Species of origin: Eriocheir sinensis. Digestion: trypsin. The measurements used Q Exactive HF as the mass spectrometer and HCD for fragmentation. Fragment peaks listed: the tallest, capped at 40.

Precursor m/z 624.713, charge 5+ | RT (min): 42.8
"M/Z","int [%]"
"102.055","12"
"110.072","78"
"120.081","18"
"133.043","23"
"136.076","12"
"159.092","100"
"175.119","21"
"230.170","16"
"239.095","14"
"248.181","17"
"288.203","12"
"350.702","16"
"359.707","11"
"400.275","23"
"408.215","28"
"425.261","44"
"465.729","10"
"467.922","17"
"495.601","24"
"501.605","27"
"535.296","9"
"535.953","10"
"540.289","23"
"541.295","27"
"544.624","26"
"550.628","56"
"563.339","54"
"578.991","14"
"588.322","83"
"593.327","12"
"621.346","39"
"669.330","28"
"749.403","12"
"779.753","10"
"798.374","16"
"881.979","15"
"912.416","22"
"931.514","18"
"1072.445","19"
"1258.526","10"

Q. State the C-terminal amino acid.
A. Arginine (R).

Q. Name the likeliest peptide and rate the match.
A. [TMT6plex]-GIYHN[Deamidated]DNK[TMT6plex]TFLVWC[Carbamidomethyl]NEEDHLR (fairly confident, 95%)

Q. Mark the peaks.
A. 102.06 = E immonium | 110.07 = H immonium | 120.08 = F immonium | 133.04 = C(cam) immonium | 136.08 = Y immonium | 159.09 = W immonium | 175.12 = y_1+ | 230.17 = cleaved tag | 288.20 = y_2+ | 350.70 = b_4++ | 400.28 = b_2+ | 408.22 = b_5++ | 425.26 = y_3+ | 465.73 = b_6++ | 467.92 = b_8+++ | 501.61 = b_9+++ | 540.29 = y_4+ | 550.63 = b_10+++ | 563.34 = b_3+ | 588.32 = b_11+++ | 621.35 = b_12+++ | 669.33 = y_5+ | 798.37 = y_6+ | 881.98 = b_11++ | 912.42 = y_7+ | 931.51 = b_12++ | 1072.45 = y_8+ | 1258.53 = y_9+